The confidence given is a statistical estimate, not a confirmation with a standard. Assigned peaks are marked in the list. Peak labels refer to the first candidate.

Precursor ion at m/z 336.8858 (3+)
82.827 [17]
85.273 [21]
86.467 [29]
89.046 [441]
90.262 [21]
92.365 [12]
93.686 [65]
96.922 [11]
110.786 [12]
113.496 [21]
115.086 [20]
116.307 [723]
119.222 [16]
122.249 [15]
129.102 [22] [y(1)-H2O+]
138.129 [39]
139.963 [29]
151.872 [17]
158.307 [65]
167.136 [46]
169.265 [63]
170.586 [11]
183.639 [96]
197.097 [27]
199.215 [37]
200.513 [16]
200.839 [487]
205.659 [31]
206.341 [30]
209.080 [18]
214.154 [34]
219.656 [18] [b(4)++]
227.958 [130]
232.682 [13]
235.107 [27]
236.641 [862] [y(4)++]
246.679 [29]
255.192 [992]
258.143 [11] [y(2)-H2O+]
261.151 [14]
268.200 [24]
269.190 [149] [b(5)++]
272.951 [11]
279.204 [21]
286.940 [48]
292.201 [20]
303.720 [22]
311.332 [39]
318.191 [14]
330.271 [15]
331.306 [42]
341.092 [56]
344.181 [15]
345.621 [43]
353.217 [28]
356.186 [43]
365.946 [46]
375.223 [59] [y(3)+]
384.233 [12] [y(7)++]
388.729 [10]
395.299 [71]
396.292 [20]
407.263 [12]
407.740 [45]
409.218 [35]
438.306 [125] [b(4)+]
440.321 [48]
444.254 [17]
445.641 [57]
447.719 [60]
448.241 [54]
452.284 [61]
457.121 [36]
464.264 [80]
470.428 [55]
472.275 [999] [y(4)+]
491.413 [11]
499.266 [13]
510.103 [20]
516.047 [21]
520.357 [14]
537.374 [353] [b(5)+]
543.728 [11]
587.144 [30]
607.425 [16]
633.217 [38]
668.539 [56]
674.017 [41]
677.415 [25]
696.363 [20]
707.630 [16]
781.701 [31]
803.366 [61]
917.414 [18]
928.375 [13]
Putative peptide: IKVPVPVEK (prob. 75%)
Observed mass: 1007.636 Da

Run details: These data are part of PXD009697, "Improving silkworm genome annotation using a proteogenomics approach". The biological source of the sample is Bombyx mori. Protein digestion was performed with trypsin. Analysis was carried out on LTQ Orbitrap.